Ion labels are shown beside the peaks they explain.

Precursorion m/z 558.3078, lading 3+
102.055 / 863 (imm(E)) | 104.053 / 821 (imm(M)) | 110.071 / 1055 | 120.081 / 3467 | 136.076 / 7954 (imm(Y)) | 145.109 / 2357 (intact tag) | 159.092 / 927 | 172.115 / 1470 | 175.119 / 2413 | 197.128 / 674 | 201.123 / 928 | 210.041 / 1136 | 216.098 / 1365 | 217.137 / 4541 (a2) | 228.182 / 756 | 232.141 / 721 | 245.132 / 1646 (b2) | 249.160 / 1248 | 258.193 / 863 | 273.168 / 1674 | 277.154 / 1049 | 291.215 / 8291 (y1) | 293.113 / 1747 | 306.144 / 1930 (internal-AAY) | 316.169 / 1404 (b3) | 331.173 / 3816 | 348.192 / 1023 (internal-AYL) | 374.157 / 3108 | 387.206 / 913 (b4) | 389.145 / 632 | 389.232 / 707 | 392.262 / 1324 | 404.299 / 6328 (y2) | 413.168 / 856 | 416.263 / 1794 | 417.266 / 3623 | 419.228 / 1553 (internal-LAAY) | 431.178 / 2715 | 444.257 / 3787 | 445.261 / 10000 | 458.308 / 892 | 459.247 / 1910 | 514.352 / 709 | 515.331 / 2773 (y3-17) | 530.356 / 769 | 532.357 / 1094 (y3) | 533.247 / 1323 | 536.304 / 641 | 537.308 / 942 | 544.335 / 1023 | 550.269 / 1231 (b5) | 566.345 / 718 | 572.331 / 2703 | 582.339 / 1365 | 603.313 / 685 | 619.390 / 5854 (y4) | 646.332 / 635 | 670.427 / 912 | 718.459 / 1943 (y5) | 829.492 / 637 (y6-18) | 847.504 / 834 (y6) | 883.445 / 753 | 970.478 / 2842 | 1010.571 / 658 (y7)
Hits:
- MLAAYLYEVSQLK(+144.10) [almost certain, 99%]
PTMs: an iTRAQ 4-plex tag on K13
Calculated mass: 1671.9028 Da
Matched intensity: 43%
Protein: Cytosolic non-specific dipeptidase (Cndp2, Q9D1A2)
Position in protein: 462-474
Protein's organism: Mus musculus
Order not fixed by the main ion series: M1-L2

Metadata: Organism(s): Mus musculus. Proteins were subjected to digestion with trypsin. MS used: Q Exactive.